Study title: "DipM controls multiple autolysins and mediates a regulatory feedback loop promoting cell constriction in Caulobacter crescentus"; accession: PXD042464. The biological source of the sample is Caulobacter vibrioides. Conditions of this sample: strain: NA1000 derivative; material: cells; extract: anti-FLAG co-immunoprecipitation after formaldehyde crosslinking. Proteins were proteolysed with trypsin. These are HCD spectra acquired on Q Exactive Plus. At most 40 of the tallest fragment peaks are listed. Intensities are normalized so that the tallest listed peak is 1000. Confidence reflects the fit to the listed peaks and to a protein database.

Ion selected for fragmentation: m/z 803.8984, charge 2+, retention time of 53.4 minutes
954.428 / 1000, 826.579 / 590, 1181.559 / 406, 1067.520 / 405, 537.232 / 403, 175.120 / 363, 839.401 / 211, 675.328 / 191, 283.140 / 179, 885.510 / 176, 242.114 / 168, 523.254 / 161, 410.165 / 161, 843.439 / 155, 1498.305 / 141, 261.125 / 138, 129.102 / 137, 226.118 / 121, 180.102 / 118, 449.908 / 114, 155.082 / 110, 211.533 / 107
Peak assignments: internal GP at 155.082 | y1+ at 175.120 | internal GPA at 226.118 | internal SGP at 242.114 | internal PAN at 283.140 | b6-NH3+ at 523.254 | y11++ at 675.328 | y6+ at 839.401 | y7+ at 954.428 | y8+ at 1067.520 | y9+ at 1181.559
Shortlist: {"ISGPANLDEFTTWR": "90%"}
Modifications: none; Calculated mass: 1605.7787 Da; Mass error: +2.2 ppm; Bond coverage: 6 of 13; Protein match: NAD-dependent benzaldehyde dehydrogenase II (CCNA_02480, A0A0H3C9W2); Residues: 461-474; Measured neutral mass: 1605.782 Da